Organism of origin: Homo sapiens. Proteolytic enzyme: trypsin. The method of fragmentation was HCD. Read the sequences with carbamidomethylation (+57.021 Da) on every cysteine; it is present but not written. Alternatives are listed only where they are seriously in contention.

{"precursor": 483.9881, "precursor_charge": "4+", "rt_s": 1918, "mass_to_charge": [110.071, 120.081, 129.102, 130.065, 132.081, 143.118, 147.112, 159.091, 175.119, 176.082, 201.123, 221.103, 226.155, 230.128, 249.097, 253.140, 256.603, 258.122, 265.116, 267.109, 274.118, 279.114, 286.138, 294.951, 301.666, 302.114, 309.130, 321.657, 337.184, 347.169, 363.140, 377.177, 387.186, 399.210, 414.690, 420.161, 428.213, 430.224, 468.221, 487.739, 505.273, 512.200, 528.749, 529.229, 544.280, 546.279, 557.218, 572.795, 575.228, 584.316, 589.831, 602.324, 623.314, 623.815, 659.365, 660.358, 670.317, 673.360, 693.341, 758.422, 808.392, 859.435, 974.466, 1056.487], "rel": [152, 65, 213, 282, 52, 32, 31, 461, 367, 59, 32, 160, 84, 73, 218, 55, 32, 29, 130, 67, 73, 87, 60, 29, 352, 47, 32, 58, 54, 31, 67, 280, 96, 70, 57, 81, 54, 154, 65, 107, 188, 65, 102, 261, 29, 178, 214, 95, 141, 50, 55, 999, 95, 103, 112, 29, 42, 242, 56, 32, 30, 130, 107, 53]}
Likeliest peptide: EHNGHITGIDWAPKSDR
Reliability: 0.99
PTMs: none
Calculated mass: 1931.9238 Da
Precursor error: -0.3 ppm
Intensity explained: 72%
Taxon: Homo sapiens
Observed mass: 1931.923 Da
Order taken from the database: E1-H2, N3-H5, S15-D16
Fragment assignments: 110.071 (imm(H)); 159.091 (imm(W)); 175.119 (y1); 226.155 (internal PK); 230.128 (internal WA-CO); 249.097 (b2-H2O); 253.140 (y4^2); 258.122 (internal WA); 267.109 (b2); 274.118 (internal DW-CO); 279.114 (b5-H2O^2); 286.138 (internal GID); 301.666 (y5^2); 302.114 (internal DW); 309.130 (internal HNG); 337.184 (y6^2); 363.140 (b3-H2O); 377.177 (y3); 387.186 (internal TGID); 414.690 (b8-H2O^2); 420.161 (b4-H2O); 428.213 (internal PKSD); 430.224 (y7^2); 487.739 (y8^2); 505.273 (y4); 528.749 (b10-H2O^2); 544.280 (y9^2); 557.218 (b5-H2O); 572.795 (y10^2); 575.228 (b5); 584.316 (y5-H2O); 602.324 (y5); 623.314 (y11^2); 623.815 (y11^2 M+1); 673.360 (y6); 859.435 (y7); 974.466 (y8); 1056.487 (b10-H2O)